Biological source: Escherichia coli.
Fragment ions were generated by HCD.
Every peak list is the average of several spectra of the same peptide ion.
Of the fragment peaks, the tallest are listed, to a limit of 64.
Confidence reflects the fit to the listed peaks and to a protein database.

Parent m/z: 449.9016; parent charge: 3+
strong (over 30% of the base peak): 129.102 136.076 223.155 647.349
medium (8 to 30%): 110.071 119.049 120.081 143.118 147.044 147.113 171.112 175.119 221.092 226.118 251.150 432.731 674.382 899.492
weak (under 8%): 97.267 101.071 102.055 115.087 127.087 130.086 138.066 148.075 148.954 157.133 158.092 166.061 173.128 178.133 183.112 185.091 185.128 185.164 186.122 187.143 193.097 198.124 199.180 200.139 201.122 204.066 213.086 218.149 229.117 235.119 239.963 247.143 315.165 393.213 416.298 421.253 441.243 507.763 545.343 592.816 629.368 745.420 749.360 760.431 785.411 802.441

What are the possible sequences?
1. YGLDPQEERLK, 0.99

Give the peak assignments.
Q immonium: 101.071
E immonium: 102.055
y1-H2O: 129.102
y1-NH3: 130.086
Y immonium: 136.076
y1: 147.113
a2: 193.097
y3-NH3 2+: 200.139
b2: 221.092
y6-NH3 2+: 393.213
y3: 416.298
y7-H2O 2+: 441.243
y8 2+: 507.763
y4: 545.343
y10 2+: 592.816
y5: 674.382
y6-NH3: 785.411
y6: 802.441
y7: 899.492

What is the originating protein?
Uncharacterized oxidoreductase YdgJ (ydgJ, P77376), residues 250 to 260.

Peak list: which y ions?
y1, y3, y4, y5, y6, y7, y8 and y10.